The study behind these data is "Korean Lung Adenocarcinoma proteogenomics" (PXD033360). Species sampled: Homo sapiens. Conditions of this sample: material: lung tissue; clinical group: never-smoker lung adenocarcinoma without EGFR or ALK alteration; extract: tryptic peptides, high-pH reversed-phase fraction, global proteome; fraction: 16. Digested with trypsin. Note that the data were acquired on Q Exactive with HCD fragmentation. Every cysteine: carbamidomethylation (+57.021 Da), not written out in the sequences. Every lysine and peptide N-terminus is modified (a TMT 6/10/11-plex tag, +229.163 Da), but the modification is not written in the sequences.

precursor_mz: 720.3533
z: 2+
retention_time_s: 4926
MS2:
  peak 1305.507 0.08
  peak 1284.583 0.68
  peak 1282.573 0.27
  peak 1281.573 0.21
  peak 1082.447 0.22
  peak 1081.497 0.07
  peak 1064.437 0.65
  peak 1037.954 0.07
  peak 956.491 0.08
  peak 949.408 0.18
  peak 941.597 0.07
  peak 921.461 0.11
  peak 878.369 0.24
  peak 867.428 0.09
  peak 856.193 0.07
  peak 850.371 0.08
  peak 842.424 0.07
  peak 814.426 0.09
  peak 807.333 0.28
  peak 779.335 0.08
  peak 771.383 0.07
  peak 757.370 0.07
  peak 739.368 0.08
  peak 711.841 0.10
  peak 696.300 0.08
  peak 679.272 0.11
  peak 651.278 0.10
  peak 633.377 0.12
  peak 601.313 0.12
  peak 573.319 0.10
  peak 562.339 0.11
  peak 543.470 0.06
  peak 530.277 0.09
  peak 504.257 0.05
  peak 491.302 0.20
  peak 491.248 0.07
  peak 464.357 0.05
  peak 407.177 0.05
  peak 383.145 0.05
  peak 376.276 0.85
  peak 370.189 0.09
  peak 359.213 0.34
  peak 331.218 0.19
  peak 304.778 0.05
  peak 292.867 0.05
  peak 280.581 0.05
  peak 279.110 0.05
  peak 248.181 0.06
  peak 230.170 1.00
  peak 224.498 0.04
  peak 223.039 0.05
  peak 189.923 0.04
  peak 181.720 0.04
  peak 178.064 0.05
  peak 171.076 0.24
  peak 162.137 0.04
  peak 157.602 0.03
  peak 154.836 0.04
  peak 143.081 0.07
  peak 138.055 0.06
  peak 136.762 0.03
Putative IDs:
- ECCQAADK - 0.99
Mods: only the fixed ones | Formula: C52[13C]8H100N14[15N]2O20S2 | Theoretical neutral mass: 1438.6950 Da | Bonds covered: 7 of 7 | Specificity: one end was not made by the enzyme | Order not shown by the fragments: none
Annotated peaks:
ion	m/z
int. AA	143.08
tag ion	230.17
a1+	331.22
b1+	359.21
y1+	376.28
a2+	491.25
y2+	491.30
y3+	562.34
y4+	633.38
a3+	651.28
b3+	679.27
p-NH3++	711.84
a4+	779.34
b4+	807.33
a5+	850.37
b5+	878.37
y6+	921.46
b6+	949.41
b7+	1064.44
y7+	1081.50